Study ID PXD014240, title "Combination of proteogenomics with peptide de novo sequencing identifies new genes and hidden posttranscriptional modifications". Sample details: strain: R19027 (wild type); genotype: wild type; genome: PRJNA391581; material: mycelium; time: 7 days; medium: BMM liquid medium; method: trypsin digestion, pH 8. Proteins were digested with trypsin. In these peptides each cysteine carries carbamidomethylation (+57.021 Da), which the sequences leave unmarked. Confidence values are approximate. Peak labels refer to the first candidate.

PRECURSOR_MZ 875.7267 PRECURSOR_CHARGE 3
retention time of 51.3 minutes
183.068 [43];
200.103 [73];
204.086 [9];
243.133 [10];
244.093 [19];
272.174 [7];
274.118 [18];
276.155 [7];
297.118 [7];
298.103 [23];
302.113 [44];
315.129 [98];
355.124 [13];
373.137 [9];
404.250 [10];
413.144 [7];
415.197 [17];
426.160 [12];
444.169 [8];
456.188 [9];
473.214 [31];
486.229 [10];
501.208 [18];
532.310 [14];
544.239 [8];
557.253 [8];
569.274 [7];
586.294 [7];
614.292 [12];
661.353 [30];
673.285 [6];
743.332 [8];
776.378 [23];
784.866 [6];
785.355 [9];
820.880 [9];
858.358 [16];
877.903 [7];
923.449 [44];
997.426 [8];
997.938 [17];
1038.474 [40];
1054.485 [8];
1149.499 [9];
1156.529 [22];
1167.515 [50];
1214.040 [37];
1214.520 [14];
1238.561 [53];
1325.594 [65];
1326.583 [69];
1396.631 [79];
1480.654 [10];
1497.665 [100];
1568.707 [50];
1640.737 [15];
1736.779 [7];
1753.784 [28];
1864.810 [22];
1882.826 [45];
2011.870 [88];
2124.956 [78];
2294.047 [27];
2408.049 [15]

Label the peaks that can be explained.
276.155 -> y2; 404.250 -> y3; 532.310 -> y4; 661.353 -> y5; 776.378 -> y6; 923.449 -> y7; 1038.474 -> y8; 1167.515 -> y9; 1238.561 -> y10; 1325.594 -> y11; 1396.631 -> y12; 1497.665 -> y13; 1568.707 -> y14; 1753.784 -> y16; 1882.826 -> y17; 2011.870 -> y18; 2124.956 -> y19; 200.103 -> b2; 315.129 -> b3; 501.208 -> b4; 614.292 -> b5; 743.332 -> b6; 1149.499 -> y9-H2O; 1480.654 -> y13-NH3; 1736.779 -> y16-NH3; 1864.810 -> y17-H2O; 997.426 -> y18-H2O 2+; 2408.049 -> y21-H2O; 297.118 -> b3-H2O; 298.103 -> b3-NH3; 473.214 -> a4; 586.294 -> a5; 243.133 -> int. LE; 244.093 -> int. QD; 274.118 -> int. DW-CO; 302.113 -> int. DW; 355.124 -> int. EEN-H2O; 373.137 -> int. EEN; 415.197 -> int. DWL; 444.169 -> int. EENA; 544.239 -> int. DWLE

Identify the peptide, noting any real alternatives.
AQDWLEENAATASAEDFDEQKEK (0.99)

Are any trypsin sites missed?
The number of missed sites is 1: after K21.

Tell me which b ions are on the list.
b2, b3, b4, b5 and b6.

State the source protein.
Endoplasmic reticulum chaperone BiP (SMACR_06157, A0A8S8ZYZ2), residues 611 to 633.